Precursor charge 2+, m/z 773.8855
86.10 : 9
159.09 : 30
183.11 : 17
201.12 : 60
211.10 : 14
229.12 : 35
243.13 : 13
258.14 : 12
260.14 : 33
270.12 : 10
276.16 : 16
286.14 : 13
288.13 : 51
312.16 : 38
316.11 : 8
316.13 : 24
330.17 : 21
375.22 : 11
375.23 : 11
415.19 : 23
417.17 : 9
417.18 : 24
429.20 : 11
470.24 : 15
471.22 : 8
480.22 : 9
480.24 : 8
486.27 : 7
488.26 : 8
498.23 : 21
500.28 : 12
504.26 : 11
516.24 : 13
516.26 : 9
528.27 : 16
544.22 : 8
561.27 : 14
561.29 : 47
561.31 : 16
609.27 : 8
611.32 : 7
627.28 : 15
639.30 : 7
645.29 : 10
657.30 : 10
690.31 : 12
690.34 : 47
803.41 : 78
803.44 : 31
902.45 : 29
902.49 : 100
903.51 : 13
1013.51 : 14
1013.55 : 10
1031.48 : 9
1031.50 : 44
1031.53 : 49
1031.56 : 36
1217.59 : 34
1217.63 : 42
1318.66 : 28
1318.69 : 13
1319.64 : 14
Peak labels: 375.23: y3 +VEK | 504.26: y4 +E | 561.29: y5 +G | 690.34: y6 +E | 803.41: y7 +L | 902.49: y8 +V | 1031.53: y9 +E | 516.26: y9²⁺ | 1217.59: y10 +W | 1318.66: y11 +T | 229.12: b2 +EV | 330.17: b3 +T | 516.24: b4 +W | 645.29: b5 +E | 258.14: y2-H2O | 1013.51: y9-H2O | 211.10: b2-H2O | 312.16: b3-H2O | 498.23: b4-H2O | 627.28: b5-H2O | 201.12: a2 | 260.14: internal-TW-CO | 286.14: internal-GEV | 288.13: internal-TW | 86.10: immonium L/I | 159.09: immonium W
Call: EVTWEVLEGEVEK, probability 99%
Mods: none; Explained intensity: 59%; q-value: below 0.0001; From protein: Lupus La protein (SSB, P05455); Position in protein: 300-312; Protein's organism: Homo sapiens

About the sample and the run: Sample from Homo sapiens. Deep one-shot shotgun proteome profiling of an adult human dermal fibroblast cell line using a two-meter monolithic silica C18 capillary column without prefractionation. Triplicate measurements were merged to build a customised protein database for a project on iPS cells. Protease used: trypsin. Mass spectrometer: TripleTOF 5600.